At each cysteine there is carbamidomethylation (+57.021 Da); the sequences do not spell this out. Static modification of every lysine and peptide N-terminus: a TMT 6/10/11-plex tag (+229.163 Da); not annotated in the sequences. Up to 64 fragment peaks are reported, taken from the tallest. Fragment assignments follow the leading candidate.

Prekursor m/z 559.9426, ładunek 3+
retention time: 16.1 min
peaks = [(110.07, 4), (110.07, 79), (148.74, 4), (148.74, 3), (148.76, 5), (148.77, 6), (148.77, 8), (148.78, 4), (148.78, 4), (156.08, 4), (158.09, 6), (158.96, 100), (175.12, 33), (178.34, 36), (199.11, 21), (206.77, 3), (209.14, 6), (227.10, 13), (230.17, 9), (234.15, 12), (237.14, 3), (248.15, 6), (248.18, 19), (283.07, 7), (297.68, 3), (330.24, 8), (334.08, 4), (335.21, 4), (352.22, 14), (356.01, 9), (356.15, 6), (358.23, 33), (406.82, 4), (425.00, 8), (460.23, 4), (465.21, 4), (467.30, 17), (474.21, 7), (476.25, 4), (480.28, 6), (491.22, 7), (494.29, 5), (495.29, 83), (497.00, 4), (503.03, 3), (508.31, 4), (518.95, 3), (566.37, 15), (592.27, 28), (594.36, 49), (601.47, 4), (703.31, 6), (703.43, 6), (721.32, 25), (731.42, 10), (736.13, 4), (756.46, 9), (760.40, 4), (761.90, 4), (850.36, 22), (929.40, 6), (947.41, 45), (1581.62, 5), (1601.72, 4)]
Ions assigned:
ion	m/z
imm(H)	110.07
y1-NH3+	158.09
y1+	175.12
int(PE-CO)	199.11
int(HV-CO)	209.14
int(PE)	227.10
tag ion	230.17
int(HV)	237.14
b2++	248.15
b3++	297.68
a1+	330.24
int(PEE)	356.15
b1+	358.23
y9-H2O++	465.21
a2+	467.30
y9++	474.21
y5+	491.22
b2+	495.29
a3+	566.37
y6+	592.27
b3+	594.36
y7-H2O+	703.31
a4+	703.43
y7+	721.32
b4+	731.42
y8+	850.36
y9-H2O+	929.40
y9+	947.41
Peptide: QHVHPEETGGSDR (prob. 99%)
Precursor mass error: -0.6 ppm | Intensity explained: 63% | Bonds covered: 9 of 12 | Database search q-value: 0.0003 | From protein: Ribonuclease 4 (RNASE4, P34096) | Organism: Homo sapiens | Neutral mass: 1676.806 Da | Residues the ladder does not order: G9-D12

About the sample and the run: Organisms in this study: Homo sapiens and Rattus norvegicus. Protease for the digest: trypsin. Precursors were fragmented using HCD; instrument: Orbitrap Fusion Lumos.